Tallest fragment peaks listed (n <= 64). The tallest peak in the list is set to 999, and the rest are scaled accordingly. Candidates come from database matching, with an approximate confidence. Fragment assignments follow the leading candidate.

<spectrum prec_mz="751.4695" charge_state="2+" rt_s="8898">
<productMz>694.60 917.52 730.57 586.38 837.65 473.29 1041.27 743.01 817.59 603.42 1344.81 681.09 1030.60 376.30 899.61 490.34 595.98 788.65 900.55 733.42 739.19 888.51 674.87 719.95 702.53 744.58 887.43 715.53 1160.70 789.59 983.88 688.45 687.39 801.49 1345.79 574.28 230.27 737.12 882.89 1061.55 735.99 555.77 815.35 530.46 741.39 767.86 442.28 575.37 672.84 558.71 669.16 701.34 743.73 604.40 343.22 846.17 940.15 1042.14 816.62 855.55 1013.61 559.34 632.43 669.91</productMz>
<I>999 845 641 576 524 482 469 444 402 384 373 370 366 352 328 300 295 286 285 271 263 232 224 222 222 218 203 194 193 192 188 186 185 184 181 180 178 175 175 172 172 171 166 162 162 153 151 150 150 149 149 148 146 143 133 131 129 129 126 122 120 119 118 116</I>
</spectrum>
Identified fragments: 376.30 [y1+], 490.34 [y2+], 603.42 [y3+], 702.53 [y4+], 574.28 [b4+], 687.39 [b5+], 899.61 [b7+], 473.29 [y2-NH3+], 586.38 [y3-NH3+], 604.40 [y3+ isotope]
Best hit: (tmt)-SGAEILVINK(tmt) - near certain, 99%
Mods: a TMT 6/10/11-plex tag on the N-terminus and a TMT 6/10/11-plex tag on K10 | Formula: C62[13C]8H122N14[15N]2O19 | Theoretical neutral mass: 1500.9281 Da | Matched intensity: 19% | Observed mass: 1500.924 Da | Order taken from the database: S1-E4

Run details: Source species: Rattus norvegicus. Experimental condition: strain: Han Wistar (RjHan:WI); time: 12 weeks on diet; diet: CDAA and CSAA animals mixed in one TMT plex. Protein cleavage by trypsin. Run on Orbitrap Fusion Lumos, fragmented with CID. Fragment tolerance: 0.5 m/z.